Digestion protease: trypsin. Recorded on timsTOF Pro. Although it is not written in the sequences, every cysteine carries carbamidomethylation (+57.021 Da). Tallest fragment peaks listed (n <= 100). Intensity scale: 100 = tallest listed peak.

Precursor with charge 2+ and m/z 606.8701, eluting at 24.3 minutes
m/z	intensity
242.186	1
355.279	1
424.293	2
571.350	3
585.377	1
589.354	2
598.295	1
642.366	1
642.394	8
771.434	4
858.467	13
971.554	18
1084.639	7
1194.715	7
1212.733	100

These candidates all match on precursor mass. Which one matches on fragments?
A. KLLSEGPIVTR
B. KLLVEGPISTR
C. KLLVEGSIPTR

A - KLLSEGPIVTR.

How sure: firm, 99%
Explained peaks:
m/z 242.186: b2
m/z 424.293: b4-18
m/z 571.350: b5
m/z 585.377: y5
m/z 642.394: y6
m/z 771.434: y7
m/z 858.467: y8
m/z 971.554: y9
m/z 1084.639: y10
m/z 1212.733: parent